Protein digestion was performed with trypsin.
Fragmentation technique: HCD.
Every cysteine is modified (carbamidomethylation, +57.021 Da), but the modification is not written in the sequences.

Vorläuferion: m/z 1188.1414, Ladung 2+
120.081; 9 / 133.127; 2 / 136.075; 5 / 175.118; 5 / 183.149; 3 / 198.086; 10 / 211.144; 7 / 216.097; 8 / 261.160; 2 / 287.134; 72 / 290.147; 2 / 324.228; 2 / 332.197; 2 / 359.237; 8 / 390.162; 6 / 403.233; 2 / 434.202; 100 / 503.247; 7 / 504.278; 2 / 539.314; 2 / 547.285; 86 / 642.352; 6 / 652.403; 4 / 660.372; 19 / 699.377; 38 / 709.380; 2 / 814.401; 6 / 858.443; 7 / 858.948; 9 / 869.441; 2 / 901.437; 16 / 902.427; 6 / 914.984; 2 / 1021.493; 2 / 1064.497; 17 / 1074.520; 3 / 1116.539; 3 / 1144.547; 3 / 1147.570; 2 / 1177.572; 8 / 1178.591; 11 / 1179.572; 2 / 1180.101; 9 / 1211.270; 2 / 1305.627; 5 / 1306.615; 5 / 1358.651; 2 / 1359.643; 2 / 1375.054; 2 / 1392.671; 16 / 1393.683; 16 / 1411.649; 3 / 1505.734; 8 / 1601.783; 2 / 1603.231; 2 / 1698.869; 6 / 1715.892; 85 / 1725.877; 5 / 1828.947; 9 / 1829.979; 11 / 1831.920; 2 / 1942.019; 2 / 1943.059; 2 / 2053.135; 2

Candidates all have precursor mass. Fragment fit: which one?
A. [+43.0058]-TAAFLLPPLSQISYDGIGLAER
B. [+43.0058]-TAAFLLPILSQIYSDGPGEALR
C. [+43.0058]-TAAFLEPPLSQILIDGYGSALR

Answer: B

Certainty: high, 90%
Annotated peaks:
120.081: immonium F
136.075: immonium Y
175.118: y1
183.149: int LP-28
198.086: b2-18
211.144: int LP
216.097: b2
261.160: int FL
287.134: b3
290.147: int AAF
324.228: int LLP
332.197: int AFL
359.237: y3
403.233: int AAFL
434.202: b4
539.314: int PILSQ
547.285: b5
642.352: y6
652.403: int PILSQI
660.372: b6
699.377: y7
814.401: y8
858.443: y16^2+
858.948: y16^2+ isotope
901.437: y9
914.984: y17^2+
1064.497: y10
1177.572: y11
1305.627: y12
1392.671: y13
1393.683: y13 isotope
1505.734: y14
1698.869: y16-17
1715.892: y16
1828.947: y17